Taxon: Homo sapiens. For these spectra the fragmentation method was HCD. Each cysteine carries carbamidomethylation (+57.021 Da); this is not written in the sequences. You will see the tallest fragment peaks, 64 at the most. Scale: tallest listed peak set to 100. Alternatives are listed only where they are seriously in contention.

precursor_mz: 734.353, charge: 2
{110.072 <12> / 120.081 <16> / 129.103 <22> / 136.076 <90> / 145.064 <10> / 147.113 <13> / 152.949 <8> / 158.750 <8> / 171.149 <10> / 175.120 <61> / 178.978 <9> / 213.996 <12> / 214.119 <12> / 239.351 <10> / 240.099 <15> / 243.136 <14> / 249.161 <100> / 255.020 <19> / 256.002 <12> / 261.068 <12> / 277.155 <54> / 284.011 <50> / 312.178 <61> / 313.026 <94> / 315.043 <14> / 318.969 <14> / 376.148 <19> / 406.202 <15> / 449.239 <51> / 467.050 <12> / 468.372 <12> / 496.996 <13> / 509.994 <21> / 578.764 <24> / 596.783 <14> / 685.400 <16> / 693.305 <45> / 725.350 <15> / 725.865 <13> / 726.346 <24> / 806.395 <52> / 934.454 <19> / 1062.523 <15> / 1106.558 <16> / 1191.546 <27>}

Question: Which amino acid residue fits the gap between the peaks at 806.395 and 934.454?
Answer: Difference 128.059, in line with glutamine (Q) (residue mass 128.059).

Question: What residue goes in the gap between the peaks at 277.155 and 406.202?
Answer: The spacing of 129.047 matches glutamate (E), whose residue mass is 129.043.

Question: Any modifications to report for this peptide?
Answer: No, there is none to report.

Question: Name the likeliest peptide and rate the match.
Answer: YLEQQLEDHHR [0.90]

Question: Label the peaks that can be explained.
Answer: 175.120 -> y1; 312.178 -> y2; 449.239 -> y3; 693.305 -> y5; 806.395 -> y6; 934.454 -> y7; 1062.523 -> y8; 1191.546 -> y9; 277.155 -> b2; 406.202 -> b3; 578.764 -> b9^2; 249.161 -> a2; 725.350 -> parent-H2O^2; 243.136 -> int(LE); 110.072 -> Imm-H; 136.076 -> Imm-Y

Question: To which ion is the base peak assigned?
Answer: The m/z 249.161 peak is a2, meaning the first 2 residues (YL), charge 1+, minus CO.

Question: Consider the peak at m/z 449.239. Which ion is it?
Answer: m/z 449.239 corresponds to y3, i.e. the last 3 residues (HHR), charge 1+.